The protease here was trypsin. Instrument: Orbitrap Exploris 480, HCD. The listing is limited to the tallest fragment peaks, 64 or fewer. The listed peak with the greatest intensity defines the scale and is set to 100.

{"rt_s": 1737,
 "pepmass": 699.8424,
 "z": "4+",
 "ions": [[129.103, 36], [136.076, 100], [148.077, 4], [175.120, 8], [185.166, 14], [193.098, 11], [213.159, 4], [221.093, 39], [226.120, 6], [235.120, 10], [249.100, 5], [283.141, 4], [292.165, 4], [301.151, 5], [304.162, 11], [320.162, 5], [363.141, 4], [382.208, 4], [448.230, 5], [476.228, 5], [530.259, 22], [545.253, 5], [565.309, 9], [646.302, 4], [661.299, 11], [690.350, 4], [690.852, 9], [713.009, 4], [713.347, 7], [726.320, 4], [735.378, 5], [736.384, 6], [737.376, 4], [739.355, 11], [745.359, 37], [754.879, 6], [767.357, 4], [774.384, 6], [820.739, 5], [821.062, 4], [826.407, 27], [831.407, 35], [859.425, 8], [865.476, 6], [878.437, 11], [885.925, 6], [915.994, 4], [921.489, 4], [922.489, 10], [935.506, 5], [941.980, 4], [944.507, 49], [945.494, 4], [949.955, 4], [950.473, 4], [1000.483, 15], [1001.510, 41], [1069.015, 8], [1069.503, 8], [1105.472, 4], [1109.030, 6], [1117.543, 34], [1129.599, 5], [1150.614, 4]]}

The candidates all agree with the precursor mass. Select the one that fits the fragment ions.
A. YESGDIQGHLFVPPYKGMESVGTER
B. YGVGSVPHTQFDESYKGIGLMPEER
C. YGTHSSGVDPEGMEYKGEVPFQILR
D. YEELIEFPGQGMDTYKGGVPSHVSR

Option B.

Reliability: confident, 99%
Ion assignments: 136.076 is imm(Y) | 175.120 is y1+ | 193.098 is a2+ | 221.093 is b2+ | 235.120 is int(PH) | 292.165 is a3+ | 301.151 is int(GVGS) | 304.162 is y2+ | 320.162 is b3+ | 530.259 is y4+ | 565.309 is y10++ | 661.299 is y5+ | 690.350 is y12++ | 713.009 is y18+++ | 713.347 is y18+++ iso1 | 726.320 is int(PHTQFD) | 745.359 is y19+++ | 754.879 is y13++ | 774.384 is y6+ | 826.407 is y22+++ | 831.407 is y7+ | 859.425 is y23+++ | 878.437 is y24+++ | 885.925 is y15++ | 949.955 is y16++ | 1000.483 is y17++ | 1001.510 is y9+ | 1069.015 is y18++ | 1109.030 is y19-NH3++ | 1117.543 is y19++ | 1129.599 is y10+